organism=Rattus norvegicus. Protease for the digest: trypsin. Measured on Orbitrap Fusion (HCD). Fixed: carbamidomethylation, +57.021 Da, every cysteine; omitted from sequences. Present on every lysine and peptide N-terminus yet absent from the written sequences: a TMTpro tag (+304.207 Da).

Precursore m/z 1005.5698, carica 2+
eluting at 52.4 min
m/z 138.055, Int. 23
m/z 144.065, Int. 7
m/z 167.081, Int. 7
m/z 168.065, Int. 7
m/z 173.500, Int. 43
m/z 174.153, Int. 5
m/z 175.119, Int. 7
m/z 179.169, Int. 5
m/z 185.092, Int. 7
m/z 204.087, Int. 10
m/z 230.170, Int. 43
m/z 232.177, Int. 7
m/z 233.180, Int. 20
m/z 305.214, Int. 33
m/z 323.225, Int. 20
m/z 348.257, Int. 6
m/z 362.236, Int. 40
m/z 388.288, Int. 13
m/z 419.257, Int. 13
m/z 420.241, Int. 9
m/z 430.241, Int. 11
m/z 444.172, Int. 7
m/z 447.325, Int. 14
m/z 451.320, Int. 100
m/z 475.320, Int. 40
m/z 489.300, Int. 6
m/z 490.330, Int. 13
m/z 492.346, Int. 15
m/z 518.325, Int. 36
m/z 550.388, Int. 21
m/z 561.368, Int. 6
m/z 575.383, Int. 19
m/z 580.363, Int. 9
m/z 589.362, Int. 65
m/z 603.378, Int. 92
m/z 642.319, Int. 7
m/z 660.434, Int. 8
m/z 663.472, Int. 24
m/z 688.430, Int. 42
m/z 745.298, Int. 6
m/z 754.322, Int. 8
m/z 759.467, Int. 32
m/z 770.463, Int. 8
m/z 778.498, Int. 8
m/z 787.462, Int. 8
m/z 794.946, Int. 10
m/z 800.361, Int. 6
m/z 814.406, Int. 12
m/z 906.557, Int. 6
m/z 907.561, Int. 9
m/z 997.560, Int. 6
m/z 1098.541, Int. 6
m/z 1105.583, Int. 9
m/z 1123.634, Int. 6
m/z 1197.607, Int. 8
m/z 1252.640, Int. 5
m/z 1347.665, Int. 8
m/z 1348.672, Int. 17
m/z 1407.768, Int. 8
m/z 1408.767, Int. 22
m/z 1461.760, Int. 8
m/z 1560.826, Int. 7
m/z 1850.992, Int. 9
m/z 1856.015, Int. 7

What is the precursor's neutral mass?
Taking the proton mass 1.00728 off the m/z and then multiplying by 2 gives 2009.125 Da.

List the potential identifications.
1. GLQPSTTDQDLVK - 99%

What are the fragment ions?
y(1) 451.320
y(2) 550.388
y(3) 663.472
y(4) 778.498
y(5) 906.557
y(10) 1407.768
b(1) 362.236
b(2) 475.320
b(3) 603.378
b(5) 787.462
b(10) 1347.665
a(2) 447.325
a(3) 575.383
a(5) 759.467
tag ion 305.214